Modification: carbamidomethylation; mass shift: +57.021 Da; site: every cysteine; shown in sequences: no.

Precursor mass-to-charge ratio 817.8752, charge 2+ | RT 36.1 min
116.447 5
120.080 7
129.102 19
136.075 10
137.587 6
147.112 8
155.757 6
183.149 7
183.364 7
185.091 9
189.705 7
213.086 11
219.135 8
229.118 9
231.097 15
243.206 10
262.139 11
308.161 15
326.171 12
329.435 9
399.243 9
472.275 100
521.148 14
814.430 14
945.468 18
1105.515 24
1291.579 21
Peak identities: 129.102 y1-H2O | 147.112 y1 | 213.086 b2-H2O | 229.118 int ID | 231.097 b2 | 262.139 y2 | 326.171 b3-H2O | 472.275 y4 | 521.148 int CMND | 814.430 y7 | 945.468 y8
Call: ETIDACMNDIPLDK
Probability correct: 0.99
Molecular formula: C67H111N17O26S2
Matched intensity: 59%
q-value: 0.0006
From protein: Ribulose bisphosphate carboxylase large chain, catalytic domain protein (HMP0721_0955, E6MG22)
Residues: 405-418
Order taken from the database: E1-T2, I3-C6, N8-I10, P11-L12

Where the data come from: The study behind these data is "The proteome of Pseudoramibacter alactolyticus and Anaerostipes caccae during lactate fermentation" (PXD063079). Organisms in this study: Anaerostipes caccae and Pseudoramibacter alactolyticus. Recorded for this sample: material: cells; time: mid-exponential phase. Peptides were produced with trypsin as the protease. Instrument: Q Exactive; fragmentation: HCD.